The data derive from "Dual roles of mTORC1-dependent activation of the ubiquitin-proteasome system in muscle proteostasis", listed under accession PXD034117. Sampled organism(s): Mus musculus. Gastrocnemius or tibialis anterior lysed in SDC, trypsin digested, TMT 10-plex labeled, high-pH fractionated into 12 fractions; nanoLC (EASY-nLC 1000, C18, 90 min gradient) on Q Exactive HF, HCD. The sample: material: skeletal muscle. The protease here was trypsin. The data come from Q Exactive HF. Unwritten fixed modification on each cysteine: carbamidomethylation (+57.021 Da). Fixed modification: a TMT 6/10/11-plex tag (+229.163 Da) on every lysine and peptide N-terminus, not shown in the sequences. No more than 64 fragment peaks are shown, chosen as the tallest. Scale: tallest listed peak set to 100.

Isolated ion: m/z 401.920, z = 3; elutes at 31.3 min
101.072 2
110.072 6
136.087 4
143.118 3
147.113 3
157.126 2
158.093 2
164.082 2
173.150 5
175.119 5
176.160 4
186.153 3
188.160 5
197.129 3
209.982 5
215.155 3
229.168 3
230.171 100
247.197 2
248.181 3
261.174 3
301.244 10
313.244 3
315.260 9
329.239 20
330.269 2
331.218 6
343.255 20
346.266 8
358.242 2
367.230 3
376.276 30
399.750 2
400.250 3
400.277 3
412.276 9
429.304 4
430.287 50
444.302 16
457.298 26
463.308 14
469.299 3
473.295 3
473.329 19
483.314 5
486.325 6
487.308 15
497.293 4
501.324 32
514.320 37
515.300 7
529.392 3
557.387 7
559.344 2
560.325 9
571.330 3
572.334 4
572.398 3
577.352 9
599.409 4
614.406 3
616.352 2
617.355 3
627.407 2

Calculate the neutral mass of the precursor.
1202.738 Da, calculated as (m/z − 1.00728) × 3.

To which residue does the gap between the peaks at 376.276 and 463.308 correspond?
The difference is 87.032, which corresponds to serine (S), residue mass 87.032.

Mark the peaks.
whole tag at 230.171, b3 at 514.320, y1 at 376.276, b2 at 457.298, b1 at 329.239, y2 at 463.308, a1 at 301.244, y3-NH3 at 560.325, y3 at 577.352, a3 at 486.325, a2 at 429.304, b3-NH3 at 497.293, a4 at 599.409, imm. Q at 101.072, y3-H2O at 559.344, b4 at 627.407

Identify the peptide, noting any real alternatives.
VQGLNSK
Probability: 99%
Runners-up: none

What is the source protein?
Filamin-C (Flnc, Q8VHX6), residues 972 to 978.

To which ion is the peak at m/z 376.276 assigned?
Ion: y1. m/z: 376.276. Corresponds to the last residue (K), charge 1+.